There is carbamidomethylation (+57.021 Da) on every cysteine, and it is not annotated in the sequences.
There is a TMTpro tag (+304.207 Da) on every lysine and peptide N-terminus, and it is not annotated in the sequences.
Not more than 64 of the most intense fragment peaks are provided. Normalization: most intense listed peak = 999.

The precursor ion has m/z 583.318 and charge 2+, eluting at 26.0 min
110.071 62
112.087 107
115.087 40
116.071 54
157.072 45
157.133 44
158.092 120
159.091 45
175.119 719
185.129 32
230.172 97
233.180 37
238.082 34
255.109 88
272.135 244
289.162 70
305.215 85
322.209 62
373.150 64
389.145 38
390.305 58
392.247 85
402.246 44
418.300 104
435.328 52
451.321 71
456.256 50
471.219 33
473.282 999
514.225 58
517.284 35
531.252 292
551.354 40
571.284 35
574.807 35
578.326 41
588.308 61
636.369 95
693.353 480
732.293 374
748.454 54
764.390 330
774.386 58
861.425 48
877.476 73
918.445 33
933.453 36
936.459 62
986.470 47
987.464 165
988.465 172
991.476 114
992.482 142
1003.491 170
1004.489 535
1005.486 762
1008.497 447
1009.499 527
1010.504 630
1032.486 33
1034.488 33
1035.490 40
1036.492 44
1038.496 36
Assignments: y1 +R 175.119; y2 +N 289.162; y3 +I 402.246; y4 +A 473.282; y5 +D 588.308; y6 +W 774.386; b1 +S 392.247; b2 +W 578.326; b3 +D 693.353; b4 +A 764.390; b5 +I 877.476; y1-NH3 158.092; y2-NH3 272.135; y4-NH3 456.256; y5-NH3 571.284; precursor-NH3++ 574.807; WDA internal 373.150; immonium R-NH3 112.087; immonium W 159.091; intact tag 305.215
Candidates, best first:
#1 SWDAINR (prob. 0.98)
PTMs: only the fixed ones; Formula: C45[13C]7H81N13[15N]2O15; Cleavages seen: 6 of 6; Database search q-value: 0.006; Protein's organism: Homo sapiens; Precursor neutral mass: 1164.621 Da

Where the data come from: Derived from Homo sapiens. Experimental condition: material: cells. The protein sample was treated with trypsin for digestion. Fragmentation was done with HCD.